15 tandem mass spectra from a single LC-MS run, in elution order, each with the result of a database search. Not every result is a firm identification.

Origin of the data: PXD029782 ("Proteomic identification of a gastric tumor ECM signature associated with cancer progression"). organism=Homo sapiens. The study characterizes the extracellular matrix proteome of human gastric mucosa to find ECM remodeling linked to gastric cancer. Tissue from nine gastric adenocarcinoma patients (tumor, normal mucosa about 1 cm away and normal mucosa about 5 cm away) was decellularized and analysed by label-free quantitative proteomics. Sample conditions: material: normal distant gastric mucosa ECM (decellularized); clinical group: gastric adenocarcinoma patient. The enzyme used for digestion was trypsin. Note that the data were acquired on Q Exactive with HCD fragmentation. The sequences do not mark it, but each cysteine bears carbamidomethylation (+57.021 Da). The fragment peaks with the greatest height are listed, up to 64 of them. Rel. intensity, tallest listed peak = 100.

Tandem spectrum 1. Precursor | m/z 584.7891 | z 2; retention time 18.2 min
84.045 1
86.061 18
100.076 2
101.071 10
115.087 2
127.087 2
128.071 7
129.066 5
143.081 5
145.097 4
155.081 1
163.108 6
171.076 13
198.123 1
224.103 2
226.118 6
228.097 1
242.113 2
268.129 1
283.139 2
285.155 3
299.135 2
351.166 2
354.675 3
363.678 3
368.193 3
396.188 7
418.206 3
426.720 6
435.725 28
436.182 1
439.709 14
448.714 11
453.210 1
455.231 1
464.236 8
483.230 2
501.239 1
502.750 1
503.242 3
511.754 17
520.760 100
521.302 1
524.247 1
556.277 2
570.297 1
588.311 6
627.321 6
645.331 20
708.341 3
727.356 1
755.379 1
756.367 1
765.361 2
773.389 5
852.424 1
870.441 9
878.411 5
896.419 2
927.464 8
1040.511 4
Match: GAP(ox)GPQGP(ox)RGDK
Assignment confidence: 75%
Assignments: 588.311 y5 | 645.331 y6 | 773.389 y7 | 870.441 y8 | 435.725 y8²⁺ | 927.464 y9 | 464.236 y9²⁺ | 1040.511 y10 | 520.760 y10²⁺ | 556.277 y11²⁺ | 129.066 b2 | 242.113 b3 | 299.135 b4 | 396.188 b5 | 524.247 b6 | 570.297 y5-H2O | 627.321 y6-H2O | 755.379 y7-H2O | 756.367 y7-NH3 | 852.424 y8-H2O | 426.720 y8-H2O²⁺ | 455.231 y9-H2O²⁺ | 511.754 y10-H2O²⁺ | 224.103 b3-H2O | 101.071 a2 | 368.193 a5 | 127.087 int GP-CO | 143.081 int P(ox)G-CO | 155.081 int GP | 171.076 int P(ox)G | 198.123 int PQ-CO | 226.118 int PQ | 268.129 int P(ox)GP | 283.139 int GPQ | 453.210 int P(ox)GPQG | 84.045 imm(Q-NH3)

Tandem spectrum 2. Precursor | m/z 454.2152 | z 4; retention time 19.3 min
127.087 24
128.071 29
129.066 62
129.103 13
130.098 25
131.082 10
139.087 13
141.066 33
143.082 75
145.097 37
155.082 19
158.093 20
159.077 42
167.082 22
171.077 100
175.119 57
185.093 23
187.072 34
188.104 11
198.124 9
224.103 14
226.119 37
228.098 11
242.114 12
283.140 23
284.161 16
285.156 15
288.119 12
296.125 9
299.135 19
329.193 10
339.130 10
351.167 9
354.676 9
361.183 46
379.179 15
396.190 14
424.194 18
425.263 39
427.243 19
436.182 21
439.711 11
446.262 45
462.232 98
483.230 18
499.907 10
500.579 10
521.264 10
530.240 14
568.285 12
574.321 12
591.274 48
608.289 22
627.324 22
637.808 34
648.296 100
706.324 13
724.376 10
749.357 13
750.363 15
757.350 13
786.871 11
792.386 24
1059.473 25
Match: GAP(ox)GP(ox)QGP(ox)RGDKGETGER
Assignment confidence: 75%
Assignments: 175.119 y1 | 361.183 y3 | 462.232 y4 | 591.274 y5 | 648.296 y6 | 637.808 y12²⁺ | 786.871 y15²⁺ | 129.066 b2 | 242.114 b3 | 299.135 b4 | 158.093 y1-NH3 | 749.357 y14-H2O²⁺ | 224.103 b3-H2O | 288.119 int GET | 568.285 int P(ox)QGP(ox)R | 627.324 int P(ox)RGDKG

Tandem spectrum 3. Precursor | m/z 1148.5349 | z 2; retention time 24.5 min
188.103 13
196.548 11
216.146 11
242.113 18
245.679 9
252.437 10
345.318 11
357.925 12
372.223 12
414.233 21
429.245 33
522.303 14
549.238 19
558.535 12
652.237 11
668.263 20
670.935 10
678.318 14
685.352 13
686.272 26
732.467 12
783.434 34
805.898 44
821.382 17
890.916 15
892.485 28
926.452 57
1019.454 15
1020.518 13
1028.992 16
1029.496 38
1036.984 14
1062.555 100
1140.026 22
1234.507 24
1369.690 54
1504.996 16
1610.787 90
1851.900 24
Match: GENGSP(ox)GAP(ox)GAP(ox)GHP(ox)GPP(ox)GPVGPAGK
Assignment confidence: 35%
Assignments: 372.223 y4 | 429.245 y5 | 892.485 y10 | 1062.555 y12 | 1369.690 y15 | 685.352 y15²⁺ | 1610.787 y18 | 805.898 y18²⁺ | 1851.900 y21 | 926.452 y21²⁺ | 686.272 b8 | 1234.507 b14 | 668.263 b8-H2O | 1140.026 parent-NH3²⁺ | 242.113 int P(ox)GA | 549.238 int P(ox)GAP(ox)GH

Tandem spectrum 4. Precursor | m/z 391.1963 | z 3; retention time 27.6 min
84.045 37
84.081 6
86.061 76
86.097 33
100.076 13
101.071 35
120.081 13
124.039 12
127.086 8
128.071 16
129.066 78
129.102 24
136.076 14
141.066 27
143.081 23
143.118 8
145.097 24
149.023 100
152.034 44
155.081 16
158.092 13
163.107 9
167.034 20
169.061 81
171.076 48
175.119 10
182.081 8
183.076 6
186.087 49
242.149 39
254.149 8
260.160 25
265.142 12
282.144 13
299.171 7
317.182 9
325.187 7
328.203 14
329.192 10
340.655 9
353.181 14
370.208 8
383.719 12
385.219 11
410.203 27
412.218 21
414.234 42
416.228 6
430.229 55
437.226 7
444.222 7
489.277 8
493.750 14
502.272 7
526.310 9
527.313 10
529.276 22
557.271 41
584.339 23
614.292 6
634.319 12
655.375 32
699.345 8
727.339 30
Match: unidentified

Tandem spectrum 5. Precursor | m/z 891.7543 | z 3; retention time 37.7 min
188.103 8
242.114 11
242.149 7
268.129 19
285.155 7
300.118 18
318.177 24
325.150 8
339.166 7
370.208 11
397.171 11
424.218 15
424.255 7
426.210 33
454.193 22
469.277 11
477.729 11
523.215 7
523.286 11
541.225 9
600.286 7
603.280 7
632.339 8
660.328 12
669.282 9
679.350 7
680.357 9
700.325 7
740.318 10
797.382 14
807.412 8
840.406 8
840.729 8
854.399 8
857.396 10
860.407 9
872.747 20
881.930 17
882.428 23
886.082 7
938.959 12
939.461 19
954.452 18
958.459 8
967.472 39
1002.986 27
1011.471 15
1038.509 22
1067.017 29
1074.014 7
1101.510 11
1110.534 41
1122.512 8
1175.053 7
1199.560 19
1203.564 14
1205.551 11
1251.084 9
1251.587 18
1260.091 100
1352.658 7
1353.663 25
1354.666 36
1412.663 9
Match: GPP(ox)GESGAAGP(ox)TGPIGSRGPSGPP(ox)GPDGNK
Assignment confidence: 20%
Alternatives: GPP(ox)GESGAAGPTGP(ox)IGSRGPSGPP(ox)GPDGNK 5%; GPP(ox)GESGAAGPTGPIGSRGP(ox)SGPP(ox)GPDGNK 5%; GPP(ox)GESGAAGP(ox)TGPIGSRGPSGPPGP(ox)DGNK 5%
Assignments, assuming the first: 318.177 y3 | 700.325 y7 | 797.382 y8 | 854.399 y9 | 882.428 y19²⁺ | 967.472 y21²⁺ | 1002.986 y22²⁺ | 1038.509 y23²⁺ | 1067.017 y24²⁺ | 1110.534 y25²⁺ | 1175.053 y26²⁺ | 1203.564 y27²⁺ | 1260.091 y28²⁺ | 872.747 y29³⁺ | 268.129 b3 | 325.150 b4 | 454.193 b5 | 541.225 b6 | 669.282 b8 | 740.318 b9 | 958.459 y21-H2O²⁺ | 1251.084 y28-H2O²⁺ | 523.215 b6-H2O | 886.082 parent-NH3³⁺ | 242.114 int AGP(ox) | 300.118 int P(ox)GE | 339.166 int PSGP | 397.171 int PP(ox)GE | 1251.587 y28-H2O²⁺+i

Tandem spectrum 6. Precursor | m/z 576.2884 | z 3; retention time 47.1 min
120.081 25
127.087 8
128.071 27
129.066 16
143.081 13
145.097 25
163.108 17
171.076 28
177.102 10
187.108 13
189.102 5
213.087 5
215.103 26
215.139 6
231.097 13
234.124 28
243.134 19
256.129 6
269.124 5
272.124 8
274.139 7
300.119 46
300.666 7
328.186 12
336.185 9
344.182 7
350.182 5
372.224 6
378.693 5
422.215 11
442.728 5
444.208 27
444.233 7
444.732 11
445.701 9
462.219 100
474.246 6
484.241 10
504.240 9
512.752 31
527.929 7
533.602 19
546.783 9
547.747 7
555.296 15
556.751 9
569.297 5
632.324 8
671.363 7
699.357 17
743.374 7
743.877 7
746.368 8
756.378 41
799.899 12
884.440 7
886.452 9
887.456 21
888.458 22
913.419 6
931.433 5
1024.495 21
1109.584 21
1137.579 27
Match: none found

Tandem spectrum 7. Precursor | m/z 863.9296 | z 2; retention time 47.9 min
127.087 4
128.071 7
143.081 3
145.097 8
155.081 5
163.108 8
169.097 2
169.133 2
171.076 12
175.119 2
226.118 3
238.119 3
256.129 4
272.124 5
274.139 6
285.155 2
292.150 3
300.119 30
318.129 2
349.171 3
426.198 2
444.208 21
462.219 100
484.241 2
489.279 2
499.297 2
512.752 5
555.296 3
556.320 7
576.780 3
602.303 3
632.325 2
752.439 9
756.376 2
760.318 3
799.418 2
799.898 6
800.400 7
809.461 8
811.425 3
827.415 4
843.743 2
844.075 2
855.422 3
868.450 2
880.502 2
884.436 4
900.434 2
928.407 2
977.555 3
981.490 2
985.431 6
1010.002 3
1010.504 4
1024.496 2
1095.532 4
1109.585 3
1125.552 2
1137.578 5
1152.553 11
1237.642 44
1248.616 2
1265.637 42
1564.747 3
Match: unassigned

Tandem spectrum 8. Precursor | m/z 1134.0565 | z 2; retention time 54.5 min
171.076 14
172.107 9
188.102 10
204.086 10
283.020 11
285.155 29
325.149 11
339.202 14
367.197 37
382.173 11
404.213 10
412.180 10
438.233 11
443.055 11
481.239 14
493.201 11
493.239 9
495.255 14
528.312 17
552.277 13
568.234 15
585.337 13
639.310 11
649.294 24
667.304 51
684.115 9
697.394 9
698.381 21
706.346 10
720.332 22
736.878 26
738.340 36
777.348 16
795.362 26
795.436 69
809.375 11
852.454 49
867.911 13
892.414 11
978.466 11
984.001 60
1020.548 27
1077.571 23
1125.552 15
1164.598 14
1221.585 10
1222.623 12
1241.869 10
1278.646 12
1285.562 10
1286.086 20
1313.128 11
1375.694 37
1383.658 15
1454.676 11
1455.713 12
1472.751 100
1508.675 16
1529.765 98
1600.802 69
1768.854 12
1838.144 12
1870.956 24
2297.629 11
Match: GEGGPP(ox)GVAGPPGGSGPAGPP(ox)GPQGVK
Assignment confidence: 70%
Assignments: 528.312 y5 | 585.337 y6 | 698.381 y7 | 795.436 y8 | 852.454 y9 | 1020.548 y11 | 1077.571 y12 | 1164.598 y13 | 1278.646 y15 | 1375.694 y16 | 1472.751 y17 | 736.878 y17²⁺ | 1529.765 y18 | 1600.802 y19 | 984.001 y23²⁺ | 568.234 b7 | 667.304 b8 | 738.340 b9 | 795.362 b10 | 892.414 b11 | 1455.713 y17-NH3 | 493.201 b6-H2O | 649.294 b8-H2O | 720.332 b9-H2O | 777.348 b10-H2O | 1454.676 b19-H2O | 639.310 a8 | 1125.552 parent-NH3²⁺ | 171.076 int P(ox)G | 285.155 int QGV | 325.149 int GGPP(ox) | 367.197 int PP(ox)GV | 438.233 int PP(ox)GVA | 493.239 int PP(ox)GPQ | 495.255 int PP(ox)GVAG | 552.277 int P(ox)GPQGV

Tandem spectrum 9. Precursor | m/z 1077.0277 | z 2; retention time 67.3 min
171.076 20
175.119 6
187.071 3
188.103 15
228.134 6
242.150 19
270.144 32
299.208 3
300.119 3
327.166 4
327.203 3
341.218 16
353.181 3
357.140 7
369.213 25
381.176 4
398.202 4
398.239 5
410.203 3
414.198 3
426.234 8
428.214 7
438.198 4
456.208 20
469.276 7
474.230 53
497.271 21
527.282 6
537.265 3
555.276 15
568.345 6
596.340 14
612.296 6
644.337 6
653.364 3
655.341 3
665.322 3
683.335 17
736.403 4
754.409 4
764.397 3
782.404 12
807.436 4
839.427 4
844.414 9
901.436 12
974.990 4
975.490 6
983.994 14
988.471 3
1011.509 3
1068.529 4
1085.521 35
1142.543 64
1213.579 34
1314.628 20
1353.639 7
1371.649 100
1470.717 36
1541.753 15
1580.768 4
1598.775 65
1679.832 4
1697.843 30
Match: GEP(ox)GVVGAVGTAGPSGP(ox)SGLP(ox)GER
Assignment confidence: 75%
Assignments: 175.119 y1 | 474.230 y4 | 644.337 y6 | 844.414 y8 | 901.436 y9 | 988.471 y10 | 1085.521 y11 | 1142.543 y12 | 1213.579 y13 | 1314.628 y14 | 1371.649 y15 | 1470.717 y16 | 1541.753 y17 | 1598.775 y18 | 1697.843 y19 | 983.994 y22²⁺ | 187.071 b2 | 300.119 b3 | 357.140 b4 | 456.208 b5 | 555.276 b6 | 612.296 b7 | 683.335 b8 | 782.404 b9 | 839.427 b10 | 1011.509 b12 | 1068.529 b13 | 1679.832 b20 | 1353.639 y15-H2O | 1580.768 y18-H2O | 974.990 y22-H2O²⁺ | 975.490 y22-NH3²⁺ | 438.198 b5-H2O | 537.265 b6-H2O | 665.322 b8-H2O | 764.397 b9-H2O | 428.214 a5 | 527.282 a6 | 655.341 a8 | 754.409 a9 | 171.076 int P(ox)G | 228.134 int VGA | 270.144 int P(ox)GV | 327.166 int TAGP | 327.203 int VVGA | 369.213 int P(ox)GVV | 426.234 int P(ox)GVVG | 497.271 int P(ox)GVVGA

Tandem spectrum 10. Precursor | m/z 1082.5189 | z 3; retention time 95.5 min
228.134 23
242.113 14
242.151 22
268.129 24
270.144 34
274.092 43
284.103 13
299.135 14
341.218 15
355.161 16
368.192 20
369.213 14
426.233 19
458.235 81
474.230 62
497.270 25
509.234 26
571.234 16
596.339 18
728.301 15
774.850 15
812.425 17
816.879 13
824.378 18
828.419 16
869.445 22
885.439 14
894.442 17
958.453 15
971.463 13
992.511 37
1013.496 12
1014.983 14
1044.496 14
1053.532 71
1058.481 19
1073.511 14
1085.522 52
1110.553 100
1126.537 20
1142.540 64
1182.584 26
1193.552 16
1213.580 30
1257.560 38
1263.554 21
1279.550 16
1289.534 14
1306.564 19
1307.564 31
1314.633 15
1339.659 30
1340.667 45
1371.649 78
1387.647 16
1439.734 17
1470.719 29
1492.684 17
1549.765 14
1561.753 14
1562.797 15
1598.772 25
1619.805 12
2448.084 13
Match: GPSGPP(ox)GP(ox)DGNKGEP(ox)GVVGAVGTAGP(ox)SGPSGLP(ox)GER
Assignment confidence: 20%
Alternatives: GPSGP(ox)P(ox)GPDGNKGEP(ox)GVVGAVGTAGP(ox)SGPSGLP(ox)GER 15%
Assignments, assuming the first: 474.230 y4 | 828.419 y8 | 885.439 y9 | 1085.522 y11 | 1142.540 y12 | 1213.580 y13 | 1314.633 y14 | 1371.649 y15 | 1470.719 y16 | 1598.772 y18 | 242.113 b3 | 299.135 b4 | 509.234 b6 | 1279.550 b14 | 774.850 b17²⁺ | 824.378 b18²⁺ | 228.134 int VGA | 268.129 int GPP(ox) | 270.144 int P(ox)GV | 355.161 int SGPP(ox) | 369.213 int P(ox)GVV | 426.233 int P(ox)GVVG | 497.270 int P(ox)GVVGA

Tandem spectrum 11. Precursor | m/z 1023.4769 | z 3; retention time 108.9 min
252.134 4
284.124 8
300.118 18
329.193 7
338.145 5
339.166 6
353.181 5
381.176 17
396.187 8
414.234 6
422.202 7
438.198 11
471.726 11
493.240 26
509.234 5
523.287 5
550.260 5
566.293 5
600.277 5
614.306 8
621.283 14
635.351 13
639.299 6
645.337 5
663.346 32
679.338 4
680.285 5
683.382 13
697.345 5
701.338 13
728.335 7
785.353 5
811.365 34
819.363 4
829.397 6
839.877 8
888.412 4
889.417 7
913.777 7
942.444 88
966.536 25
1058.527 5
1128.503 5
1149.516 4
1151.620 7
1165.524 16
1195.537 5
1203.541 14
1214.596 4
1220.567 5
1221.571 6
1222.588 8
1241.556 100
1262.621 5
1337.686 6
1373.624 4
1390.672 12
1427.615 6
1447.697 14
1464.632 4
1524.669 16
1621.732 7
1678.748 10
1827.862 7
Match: GLPGPP(ox)GAP(ox)GPQGFQGPPGEP(ox)GEP(ox)GASGPMGPR
Assignment confidence: 15%
Alternatives: GLP(ox)GPPGAP(ox)GPQGFQGPPGEP(ox)GEP(ox)GASGPMGPR 15%
Assignments, assuming the first: 329.193 y3 | 614.306 y6 | 701.338 y7 | 829.397 y9 | 942.444 y10 | 471.726 y10²⁺ | 1128.503 y12 | 1241.556 y13 | 621.283 y13²⁺ | 1427.615 y15 | 1524.669 y16 | 1621.732 y17 | 811.365 y17²⁺ | 1678.748 y18 | 839.877 y18²⁺ | 1203.541 y25²⁺ | 663.346 b8 | 1058.527 b12 | 1262.621 b14 | 1390.672 b15 | 1447.697 b16 | 1827.862 b20 | 645.337 b8-H2O | 635.351 a8 | 252.134 int PGP | 284.124 int PGE | 300.118 int GEP(ox) | 339.166 int PP(ox)GA | 381.176 int PPGE | 396.187 int P(ox)GPQ | 422.202 int PGPP(ox)G | 493.240 int PGPP(ox)GA | 509.234 int PP(ox)GAP(ox)G | 600.277 int P(ox)GPQGF

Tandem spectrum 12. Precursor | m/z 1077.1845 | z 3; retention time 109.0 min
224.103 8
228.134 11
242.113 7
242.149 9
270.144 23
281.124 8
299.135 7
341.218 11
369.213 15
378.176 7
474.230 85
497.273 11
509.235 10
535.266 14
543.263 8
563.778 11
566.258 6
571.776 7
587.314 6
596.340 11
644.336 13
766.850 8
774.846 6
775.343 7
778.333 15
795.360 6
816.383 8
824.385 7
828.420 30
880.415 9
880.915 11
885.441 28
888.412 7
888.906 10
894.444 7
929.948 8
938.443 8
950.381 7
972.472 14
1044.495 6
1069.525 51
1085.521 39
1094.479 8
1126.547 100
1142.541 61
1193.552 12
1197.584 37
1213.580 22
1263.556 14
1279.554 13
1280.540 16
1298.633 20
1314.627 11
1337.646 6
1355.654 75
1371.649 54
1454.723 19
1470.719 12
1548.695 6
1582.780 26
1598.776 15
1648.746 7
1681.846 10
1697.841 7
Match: GPSGPP(ox)GP(ox)DGNKGEP(ox)GVVGAVGTAGPSGPSGLP(ox)GER
Assignment confidence: 60%
Alternatives: GPSGPP(ox)GPDGNKGEP(ox)GVVGAVGTAGP(ox)SGPSGLP(ox)GER 10%
Assignments, assuming the first: 474.230 y4 | 587.314 y5 | 644.336 y6 | 828.420 y8 | 885.441 y9 | 972.472 y10 | 1069.525 y11 | 535.266 y11²⁺ | 1126.547 y12 | 563.778 y12²⁺ | 1197.584 y13 | 1298.633 y14 | 1355.654 y15 | 1454.723 y16 | 1582.780 y18 | 1681.846 y19 | 242.113 b3 | 299.135 b4 | 509.235 b6 | 566.258 b7 | 1279.554 b14 | 1548.695 b17 | 774.846 b17²⁺ | 824.385 b18²⁺ | 888.412 b20²⁺ | 1337.646 y15-H2O | 224.103 b3-H2O | 281.124 b4-H2O | 378.176 b5-H2O | 228.134 int VGA | 270.144 int P(ox)GV | 369.213 int P(ox)GVV | 497.273 int P(ox)GVVGA | 775.343 b17²⁺+i

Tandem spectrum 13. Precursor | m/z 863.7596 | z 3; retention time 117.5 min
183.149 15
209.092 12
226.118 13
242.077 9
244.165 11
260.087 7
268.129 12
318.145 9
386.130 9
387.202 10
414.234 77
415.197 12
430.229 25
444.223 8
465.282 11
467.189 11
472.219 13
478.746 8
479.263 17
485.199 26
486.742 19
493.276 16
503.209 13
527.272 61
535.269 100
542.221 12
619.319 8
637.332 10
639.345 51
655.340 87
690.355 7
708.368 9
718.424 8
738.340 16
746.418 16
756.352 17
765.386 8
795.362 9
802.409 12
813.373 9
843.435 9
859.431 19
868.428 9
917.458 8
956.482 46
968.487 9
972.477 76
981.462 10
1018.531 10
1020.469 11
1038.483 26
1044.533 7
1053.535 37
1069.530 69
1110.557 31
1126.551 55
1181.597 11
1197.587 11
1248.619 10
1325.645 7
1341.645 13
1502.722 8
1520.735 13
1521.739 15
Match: GSDGSVGPVGPAGPIGSAGPP(ox)GFP(ox)GAP(ox)GPK
Assignment confidence: 70%
Assignments: 244.165 y2 | 414.234 y4 | 655.340 y7 | 802.409 y8 | 859.431 y9 | 972.477 y10 | 486.742 y10²⁺ | 1069.530 y11 | 535.269 y11²⁺ | 1126.551 y12 | 1197.587 y13 | 1341.645 y15 | 917.458 y21²⁺ | 260.087 b3 | 503.209 b6 | 756.352 b9 | 813.373 b10 | 981.462 b12 | 1038.483 b13 | 1248.619 b15 | 1520.735 b19 | 242.077 b3-H2O | 386.130 b5-H2O | 485.199 b6-H2O | 542.221 b7-H2O | 738.340 b9-H2O | 795.362 b10-H2O | 1020.469 b13-H2O | 1502.722 b19-H2O | 226.118 int GPA | 268.129 int GPP(ox) | 318.145 int P(ox)GF | 415.197 int PP(ox)GF | 479.263 int PVGPAG | 493.276 int PAGPIG | 1521.739 b19+i

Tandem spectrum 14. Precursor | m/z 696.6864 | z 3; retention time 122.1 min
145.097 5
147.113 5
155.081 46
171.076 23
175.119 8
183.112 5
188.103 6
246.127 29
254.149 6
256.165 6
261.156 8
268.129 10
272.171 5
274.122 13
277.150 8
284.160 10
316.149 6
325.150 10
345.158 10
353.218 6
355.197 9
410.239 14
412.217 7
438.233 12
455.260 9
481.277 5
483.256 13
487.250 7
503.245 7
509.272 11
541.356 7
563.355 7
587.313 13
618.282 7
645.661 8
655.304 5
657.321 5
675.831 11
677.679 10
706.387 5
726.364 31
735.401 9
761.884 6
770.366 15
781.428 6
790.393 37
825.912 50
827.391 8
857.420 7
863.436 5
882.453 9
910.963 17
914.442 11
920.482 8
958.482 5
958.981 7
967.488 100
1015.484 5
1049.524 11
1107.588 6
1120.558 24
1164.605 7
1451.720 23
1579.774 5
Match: GPP(ox)GLAGAP(ox)GLRGGAGP(ox)P(ox)GPEGGK
Assignment confidence: 55%
Alternatives: GPP(ox)GLAGAP(ox)GLRGGAGPP(ox)GP(ox)EGGK 15%
Assignments, assuming the first: 147.113 y1 | 261.156 y3 | 487.250 y5 | 657.321 y7 | 770.366 y8 | 827.391 y9 | 1451.720 y16 | 726.364 y16²⁺ | 761.884 y17²⁺ | 1579.774 y18 | 790.393 y18²⁺ | 825.912 y19²⁺ | 882.453 y20²⁺ | 910.963 y21²⁺ | 967.488 y22²⁺ | 677.679 y23³⁺ | 155.081 b2 | 268.129 b3 | 325.150 b4 | 438.233 b5 | 509.272 b6 | 920.482 b11 | 958.482 y22-H2O²⁺ | 958.981 y22-NH3²⁺ | 410.239 a5 | 481.277 a6 | 171.076 int P(ox)G | 284.160 int P(ox)GL | 355.197 int P(ox)GLA | 412.217 int P(ox)GLAG | 483.256 int P(ox)GLAGA

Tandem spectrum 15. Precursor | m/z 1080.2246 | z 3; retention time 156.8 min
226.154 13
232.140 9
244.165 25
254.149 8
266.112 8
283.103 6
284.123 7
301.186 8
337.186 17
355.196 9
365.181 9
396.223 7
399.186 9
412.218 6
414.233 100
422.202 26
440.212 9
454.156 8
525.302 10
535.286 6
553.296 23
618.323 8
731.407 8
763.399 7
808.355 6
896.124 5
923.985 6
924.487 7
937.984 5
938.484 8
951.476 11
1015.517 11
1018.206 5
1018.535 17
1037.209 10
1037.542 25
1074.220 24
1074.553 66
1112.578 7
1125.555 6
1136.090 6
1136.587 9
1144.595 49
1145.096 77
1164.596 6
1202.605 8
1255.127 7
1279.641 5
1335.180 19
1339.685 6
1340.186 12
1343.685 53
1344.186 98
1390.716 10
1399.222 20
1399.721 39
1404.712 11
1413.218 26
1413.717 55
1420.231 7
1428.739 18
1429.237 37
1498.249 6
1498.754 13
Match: EGPVGLP(ox)GIDGRPGPIGPAGARGEP(ox)GNIGFP(ox)GPK
Assignment confidence: 30%
Alternatives: EGPVGLP(ox)GIDGRP(ox)GPIGPAGARGEPGNIGFP(ox)GPK 5%
Assignments, assuming the first: 244.165 y2 | 301.186 y3 | 414.233 y4 | 618.323 y6 | 731.407 y7 | 1015.517 y10 | 1144.595 y24²⁺ | 1343.685 y28²⁺ | 1018.206 y32³⁺ | 1037.209 y33³⁺ | 284.123 b3 | 440.212 b5 | 553.296 b6 | 951.476 b10 | 1164.596 b12 | 1112.578 b24²⁺ | 1339.685 b29²⁺ | 1413.218 b30²⁺ | 1498.249 b32²⁺ | 226.154 y2-H2O | 396.223 y4-H2O | 1136.090 y24-NH3²⁺ | 1335.180 y28-NH3²⁺ | 1420.231 y30-NH3²⁺ | 266.112 b3-H2O | 365.181 b4-H2O | 422.202 b5-H2O | 535.286 b6-H2O | 1404.712 b30-NH3²⁺ | 412.218 a5 | 525.302 a6 | 1074.220 parent-H2O³⁺ | 1074.553 parent-NH3³⁺ | 254.149 int GPV | 399.186 int P(ox)GID | 1018.535 y32³⁺+i | 1037.542 y33³⁺+i | 1136.587 y24-NH3²⁺+i | 1145.096 y24²⁺+i | 1340.186 b29²⁺+i | 1344.186 y28²⁺+i | 1413.717 b30²⁺+i | 1498.754 b32²⁺+i